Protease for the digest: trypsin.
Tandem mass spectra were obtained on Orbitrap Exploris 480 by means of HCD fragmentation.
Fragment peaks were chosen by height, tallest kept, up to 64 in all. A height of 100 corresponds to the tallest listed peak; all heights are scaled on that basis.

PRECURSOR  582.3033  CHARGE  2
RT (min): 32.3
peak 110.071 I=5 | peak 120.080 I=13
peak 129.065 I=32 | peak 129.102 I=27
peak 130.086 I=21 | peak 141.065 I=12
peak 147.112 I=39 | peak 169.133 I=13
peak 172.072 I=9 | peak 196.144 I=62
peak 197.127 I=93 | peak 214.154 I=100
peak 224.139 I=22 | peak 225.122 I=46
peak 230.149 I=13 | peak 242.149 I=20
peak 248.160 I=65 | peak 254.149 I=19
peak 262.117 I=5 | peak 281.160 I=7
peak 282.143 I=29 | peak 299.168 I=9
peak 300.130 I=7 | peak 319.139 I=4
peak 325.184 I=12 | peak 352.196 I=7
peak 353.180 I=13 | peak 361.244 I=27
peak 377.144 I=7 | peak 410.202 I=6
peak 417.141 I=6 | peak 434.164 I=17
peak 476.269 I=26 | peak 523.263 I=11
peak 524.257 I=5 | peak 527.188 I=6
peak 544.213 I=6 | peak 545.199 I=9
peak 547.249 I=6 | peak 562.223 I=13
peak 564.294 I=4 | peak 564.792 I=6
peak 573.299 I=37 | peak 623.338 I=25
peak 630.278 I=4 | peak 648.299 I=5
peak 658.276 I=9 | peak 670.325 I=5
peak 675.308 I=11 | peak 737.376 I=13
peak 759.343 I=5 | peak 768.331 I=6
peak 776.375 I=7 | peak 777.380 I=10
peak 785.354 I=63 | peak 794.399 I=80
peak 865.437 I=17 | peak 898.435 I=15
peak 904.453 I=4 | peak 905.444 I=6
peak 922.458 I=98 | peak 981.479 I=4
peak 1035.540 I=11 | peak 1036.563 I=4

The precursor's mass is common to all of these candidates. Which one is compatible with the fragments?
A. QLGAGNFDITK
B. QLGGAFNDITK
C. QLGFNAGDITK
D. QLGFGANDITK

It's A: QLGAGNFDITK. Number of matched b and y ions: 12 for A, 10 for B, 9 for C and 9 for D.

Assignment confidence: almost certain
Explained peaks: 120.080 [F immonium]; 129.065 [int. GA]; 129.102 [y1-H2O]; 130.086 [y1-NH3]; 147.112 [y1]; 172.072 [int. GN]; 214.154 [a2]; 224.139 [b2-H2O]; 225.122 [b2-NH3]; 230.149 [y2-H2O]; 242.149 [b2]; 248.160 [y2]; 262.117 [int. NF]; 281.160 [b3-H2O]; 282.143 [b3-NH3]; 299.168 [b3]; 300.130 [int. GAGN]; 319.139 [int. GNF]; 352.196 [b4-H2O]; 353.180 [b4-NH3]; 361.244 [y3]; 377.144 [int. NFD]; 410.202 [b5-NH3]; 434.164 [int. GNFD]; 476.269 [y4]; 523.263 [b6-H2O]; 573.299 [precursor-H2O 2+]; 623.338 [y5]; 670.325 [b7-H2O]; 737.376 [y6]; 777.380 [y7-NH3]; 785.354 [b8-H2O]; 794.399 [y7]; 865.437 [y8]; 898.435 [b9-H2O]; 904.453 [y9-H2O]; 922.458 [y9]; 1035.540 [y10]